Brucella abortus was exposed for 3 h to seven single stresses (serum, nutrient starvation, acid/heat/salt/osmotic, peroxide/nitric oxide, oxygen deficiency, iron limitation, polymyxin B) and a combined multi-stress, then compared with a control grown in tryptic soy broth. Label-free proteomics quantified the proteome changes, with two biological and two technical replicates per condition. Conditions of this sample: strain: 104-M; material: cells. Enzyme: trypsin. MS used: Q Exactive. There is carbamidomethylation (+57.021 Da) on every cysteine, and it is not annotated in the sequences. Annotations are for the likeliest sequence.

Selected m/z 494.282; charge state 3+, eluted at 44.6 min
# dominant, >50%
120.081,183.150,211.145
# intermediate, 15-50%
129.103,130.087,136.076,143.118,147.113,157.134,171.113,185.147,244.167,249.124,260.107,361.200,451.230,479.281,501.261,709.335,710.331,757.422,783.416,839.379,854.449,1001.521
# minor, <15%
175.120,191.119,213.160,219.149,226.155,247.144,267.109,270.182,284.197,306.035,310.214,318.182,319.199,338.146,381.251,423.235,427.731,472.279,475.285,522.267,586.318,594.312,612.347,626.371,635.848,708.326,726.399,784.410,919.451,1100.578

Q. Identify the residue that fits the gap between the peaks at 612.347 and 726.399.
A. gap=114.052; residue=asparagine (N); residue mass=114.043

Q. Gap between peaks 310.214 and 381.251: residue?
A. The distance between the peaks is 71.037, which fits the residue mass of alanine (A), 71.037.

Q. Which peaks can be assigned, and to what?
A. 147.113 (y1 +K) | 319.199 (y3 +TA) | 475.285 (y5 +GV) | 612.347 (y6 +H) | 726.399 (y7 +N) | 783.416 (y8 +G) | 854.449 (y9 +A) | 427.731 (y9²⁺) | 1001.521 (y10 +F) | 501.261 (y10²⁺) | 1100.578 (y11 +V) | 586.318 (y12²⁺ +A) | 635.848 (y13²⁺ +V) | 211.145 (b2 +PL) | 310.214 (b3 +V) | 381.251 (b4 +A) | 129.103 (y1-H2O) | 130.087 (y1-NH3) | 183.150 (a2) | 143.118 (internal VA-CO) | 171.113 (internal VA) | 213.160 (internal LV) | 219.149 (internal VF-CO) | 247.144 (internal VF) | 270.182 (internal VAV) | 284.197 (internal LVA) | 318.182 (internal AVF) | 120.081 (imm(F))

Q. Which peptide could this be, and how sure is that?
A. PLVAVFAGNHGVTAK, 0.99

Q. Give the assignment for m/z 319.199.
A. The ion y3 gives the peak at m/z 319.199; it corresponds to the last 3 residues (TAK), charge 1+.

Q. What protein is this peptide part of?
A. Nicotinate-nucleotide--dimethylbenzimidazole phosphoribosyltransferase (cobT, Q57DN9), residues 67 to 81.